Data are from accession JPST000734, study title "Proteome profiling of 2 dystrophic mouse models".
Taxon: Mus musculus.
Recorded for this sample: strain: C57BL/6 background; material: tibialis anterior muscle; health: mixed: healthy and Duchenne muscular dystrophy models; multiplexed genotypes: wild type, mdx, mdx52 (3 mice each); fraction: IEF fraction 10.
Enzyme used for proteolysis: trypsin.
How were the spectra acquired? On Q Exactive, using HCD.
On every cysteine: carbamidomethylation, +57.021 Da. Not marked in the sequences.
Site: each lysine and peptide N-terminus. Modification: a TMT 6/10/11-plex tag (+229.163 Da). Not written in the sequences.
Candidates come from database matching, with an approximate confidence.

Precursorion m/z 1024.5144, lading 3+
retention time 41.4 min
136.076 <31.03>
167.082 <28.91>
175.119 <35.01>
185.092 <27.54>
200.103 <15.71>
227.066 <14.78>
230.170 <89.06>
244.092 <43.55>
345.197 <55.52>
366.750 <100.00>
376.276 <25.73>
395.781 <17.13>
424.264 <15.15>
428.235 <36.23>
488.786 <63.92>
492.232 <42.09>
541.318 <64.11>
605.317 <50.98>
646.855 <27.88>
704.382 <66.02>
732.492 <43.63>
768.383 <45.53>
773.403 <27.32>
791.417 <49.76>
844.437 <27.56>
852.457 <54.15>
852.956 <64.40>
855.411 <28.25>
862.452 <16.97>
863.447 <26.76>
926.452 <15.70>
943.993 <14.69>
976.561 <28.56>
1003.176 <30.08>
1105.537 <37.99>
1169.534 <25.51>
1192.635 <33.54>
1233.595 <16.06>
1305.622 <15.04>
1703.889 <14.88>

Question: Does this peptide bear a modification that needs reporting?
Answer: Yes. On the peptide: oxidation on M2.

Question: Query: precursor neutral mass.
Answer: (m/z − 1.00728) × 3 = 3070.521 Da.

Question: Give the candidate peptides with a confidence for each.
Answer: DM[+15.9949]LYSAQDQAPSVEVTDEDTVKR
Confidence: very high, 99%
Could also be: nothing close

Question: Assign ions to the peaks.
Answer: 366.750 (y4++), 230.170 (intact tag), 704.382 (b4-CH4SO), 852.956 (y13++ M+1), 541.318 (b3-CH4SO), 488.786 (y6++), 345.197 (b1), 852.457 (y13++), 605.317 (b3), 791.417 (b5-CH4SO), 768.383 (b4), 732.492 (y4), 244.092 (QD internal), 492.232 (b2), 1105.537 (b8-CH4SO), 428.235 (b2-CH4SO), 175.119 (y1), 1192.635 (y8), 136.076 (immonium Y), 1003.176 (precursor-CH4SO+++), 167.082 (PS-H2O internal), 976.561 (y6), 855.411 (b5), 185.092 (PS internal), 1169.534 (b8), 862.452 (b6-CH4SO), 1233.595 (b9-CH4SO), 200.103 (AQ internal), 926.452 (b6), 424.264 (y5++), 1703.889 (y13)

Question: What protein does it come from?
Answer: Solute carrier family 53 member 1 (Xpr1, Q9Z0U0), residues 27 to 49.

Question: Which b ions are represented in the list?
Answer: b1, b2, b3, b4, b5, b6 and b8.

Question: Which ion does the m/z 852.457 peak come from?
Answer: Ion: y13++. m/z: 852.457. Corresponds to the last 13 residues (PSVEVTDEDTVKR), charge 2+.